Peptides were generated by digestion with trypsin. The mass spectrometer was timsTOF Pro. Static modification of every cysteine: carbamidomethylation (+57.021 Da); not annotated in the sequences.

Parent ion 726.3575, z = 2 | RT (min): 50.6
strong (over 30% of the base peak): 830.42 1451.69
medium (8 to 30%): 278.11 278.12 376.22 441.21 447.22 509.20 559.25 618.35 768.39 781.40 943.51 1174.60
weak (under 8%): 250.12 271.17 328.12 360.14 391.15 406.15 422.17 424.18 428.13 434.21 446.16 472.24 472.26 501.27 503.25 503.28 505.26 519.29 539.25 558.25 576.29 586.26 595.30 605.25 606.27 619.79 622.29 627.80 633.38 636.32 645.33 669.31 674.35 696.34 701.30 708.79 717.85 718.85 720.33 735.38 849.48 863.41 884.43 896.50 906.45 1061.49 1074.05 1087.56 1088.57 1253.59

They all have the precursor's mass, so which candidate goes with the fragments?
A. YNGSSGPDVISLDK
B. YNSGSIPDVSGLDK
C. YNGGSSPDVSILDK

YNSGSIPDVSGLDK, listed as B. Ion types: b and y; matched: 6 for A, 11 for B and 2 for C.

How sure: very strong, 99%
Fragment annotation: 278.12 b(2), 422.17 b(4), 472.26 y(9)²⁺, 501.27 y(5)-H2O, 509.20 b(5), 519.29 y(5), 605.25 b(6)-NH3, 618.35 y(6), 622.29 b(6), 636.32 y(13)-NH3²⁺, 717.85 parent-NH3²⁺, 830.42 y(8), 943.51 y(9), 1087.56 y(11), 1174.60 y(12)